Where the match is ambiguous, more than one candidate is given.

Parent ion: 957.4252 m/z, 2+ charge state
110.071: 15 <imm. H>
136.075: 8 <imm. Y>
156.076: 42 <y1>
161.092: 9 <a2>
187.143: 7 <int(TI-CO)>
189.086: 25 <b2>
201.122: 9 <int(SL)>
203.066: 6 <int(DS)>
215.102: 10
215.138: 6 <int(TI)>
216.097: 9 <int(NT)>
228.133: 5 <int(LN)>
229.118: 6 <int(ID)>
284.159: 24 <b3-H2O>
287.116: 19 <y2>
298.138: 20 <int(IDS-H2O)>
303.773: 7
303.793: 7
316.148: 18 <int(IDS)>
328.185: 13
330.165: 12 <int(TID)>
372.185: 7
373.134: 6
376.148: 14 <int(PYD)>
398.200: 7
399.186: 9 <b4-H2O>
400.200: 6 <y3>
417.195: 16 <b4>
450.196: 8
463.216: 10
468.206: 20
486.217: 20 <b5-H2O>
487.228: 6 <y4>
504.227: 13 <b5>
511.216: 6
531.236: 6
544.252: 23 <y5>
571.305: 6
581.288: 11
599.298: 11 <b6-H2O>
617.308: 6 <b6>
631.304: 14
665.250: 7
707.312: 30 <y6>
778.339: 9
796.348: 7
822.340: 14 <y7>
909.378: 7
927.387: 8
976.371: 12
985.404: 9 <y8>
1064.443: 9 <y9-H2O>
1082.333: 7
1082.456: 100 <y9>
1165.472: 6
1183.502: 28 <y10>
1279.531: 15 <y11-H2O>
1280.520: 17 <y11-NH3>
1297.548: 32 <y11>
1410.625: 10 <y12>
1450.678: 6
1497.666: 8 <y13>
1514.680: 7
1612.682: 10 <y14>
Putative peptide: STIDSLNTPYDYGSIMH
Estimated confidence: secure
Not ruled out: none
Chemical formula: C83H124N20O30S; Monoisotopic mass: 1912.8513 Da; Intensity explained: 75%; Bonds covered: 15 of 16; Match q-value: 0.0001; Cleavage: one end was not made by the enzyme

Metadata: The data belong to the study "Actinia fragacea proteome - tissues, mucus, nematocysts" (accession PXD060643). Sample origin: Actinia fragacea. Conditions of this sample: extract: SDT buffer protein extract, trypsin digest. The protease here was trypsin. Acquisition: HCD on Q Exactive HF.